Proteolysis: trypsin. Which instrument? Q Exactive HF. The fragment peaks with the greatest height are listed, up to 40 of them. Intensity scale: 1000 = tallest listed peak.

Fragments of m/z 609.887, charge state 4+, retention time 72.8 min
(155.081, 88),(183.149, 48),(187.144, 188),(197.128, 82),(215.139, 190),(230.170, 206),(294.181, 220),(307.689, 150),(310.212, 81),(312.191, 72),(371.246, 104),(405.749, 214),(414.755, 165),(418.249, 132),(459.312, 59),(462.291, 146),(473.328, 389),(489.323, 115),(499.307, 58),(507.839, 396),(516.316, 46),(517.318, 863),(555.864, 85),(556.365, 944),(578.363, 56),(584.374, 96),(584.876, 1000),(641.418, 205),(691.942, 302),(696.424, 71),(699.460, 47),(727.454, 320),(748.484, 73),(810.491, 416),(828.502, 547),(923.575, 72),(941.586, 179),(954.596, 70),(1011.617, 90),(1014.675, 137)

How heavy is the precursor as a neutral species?
2435.519 Da. Working: subtract the proton mass 1.00728 from the m/z, then multiply by 4.

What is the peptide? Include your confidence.
1. (tmt)-TSVPITIITLGPPSK(tmt)PK(tmt), probability 0.99

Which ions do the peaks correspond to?
y7 2+ at 584.88, y6 2+ at 556.37, b3 at 517.32, b6 at 828.50, b6-H2O at 810.49, y5 2+ at 507.84, y2 at 473.33, b5 at 727.45, y9 2+ at 691.94, internal-PIT-H2O at 294.18, intact tag at 230.17, y8 2+ at 641.42, internal-IT at 215.14, internal-IT-CO at 187.14, b7 at 941.59, y5 at 1014.68, b2 at 418.25, a3 at 489.32, y6 3+ at 371.25, internal-GP at 155.08, internal-VP at 197.13, internal-VPI at 310.21, y10 2+ at 748.48, b7-H2O at 923.58, internal-PIT at 312.19, y4 2+ at 459.31, b3-H2O at 499.31, a5 at 699.46

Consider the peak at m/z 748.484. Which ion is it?
m/z 748.484 is labelled y10 2+, which refers to the last 10 residues (ITLGPPSKPK), charge 2+.

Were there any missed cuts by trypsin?
There are none.

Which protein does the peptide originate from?
Titin (TTN, A0A5F5PKC5), residues 28535 to 28551.